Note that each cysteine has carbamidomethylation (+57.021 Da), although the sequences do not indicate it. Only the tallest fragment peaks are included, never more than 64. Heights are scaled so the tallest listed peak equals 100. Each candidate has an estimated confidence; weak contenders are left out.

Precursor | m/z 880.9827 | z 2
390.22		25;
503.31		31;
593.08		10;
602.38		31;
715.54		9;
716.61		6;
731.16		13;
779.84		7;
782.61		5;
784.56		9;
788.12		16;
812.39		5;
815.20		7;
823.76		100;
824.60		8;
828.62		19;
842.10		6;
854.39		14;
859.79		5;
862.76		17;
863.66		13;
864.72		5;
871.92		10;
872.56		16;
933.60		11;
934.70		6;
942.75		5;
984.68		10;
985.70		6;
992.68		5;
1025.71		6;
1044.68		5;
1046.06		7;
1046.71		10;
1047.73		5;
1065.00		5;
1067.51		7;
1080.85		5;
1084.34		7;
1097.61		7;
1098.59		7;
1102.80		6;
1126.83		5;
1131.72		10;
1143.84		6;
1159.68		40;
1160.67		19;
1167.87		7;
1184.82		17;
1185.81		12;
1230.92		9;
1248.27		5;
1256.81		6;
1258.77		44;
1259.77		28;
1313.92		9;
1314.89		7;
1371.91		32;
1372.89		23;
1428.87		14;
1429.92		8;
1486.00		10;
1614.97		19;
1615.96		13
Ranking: {"DANFESLRLIVLGGEK": 0.99}
Modifications: none
Chemical formula: C78H129N21O25
Intensity explained: 74%
Backbone bonds with an ion: 14 of 15
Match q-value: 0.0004
Taxon: Bacillus subtilis
Order not fixed by the main ion series: S6-L7
Assignments: 823.76 y_15++; 1258.77 b_11+; 1159.68 b_10+; 1371.91 b_12+; 602.38 y_6+; 503.31 y_5+; 1259.77 b_11+ M+1; 390.22 y_4+; 1372.89 b_12+ M+1; 1160.67 b_10+ M+1; 1614.97 b_15+; 828.62 y_8+; 1184.82 y_11+; 788.12 y_14++; 1428.87 b_13+; 731.16 y_13++; 1615.96 b_15+ M+1; 1185.81 y_11+ M+1; 933.60 b_8+; 984.68 y_9+; 1046.71 b_9+; 871.92 precursor-H2O++; 593.08 y_11++; 1486.00 b_14+; 1131.72 a_10+; 715.54 y_7+; 1313.92 y_12+; 1429.92 b_13+ M+1; 1314.89 y_12+ M+1; 1167.87 y_11-NH3+; 934.70 b_8+ M+1; 985.70 y_9+ M+1; 1080.85 y_10-NH3+; 1047.73 b_9+ M+1

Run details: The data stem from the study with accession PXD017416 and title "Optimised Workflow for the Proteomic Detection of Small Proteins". organism=Bacillus subtilis subsp. subtilis str. 168. Experimental condition: strain: 168 trp+; material: cells (intracellular proteins); extract: Lys-C digest; method: LTQ Orbitrap Elite, CID. Which fragmentation method? CID. Fragments were measured at unit resolution, so match them within 0.5 m/z.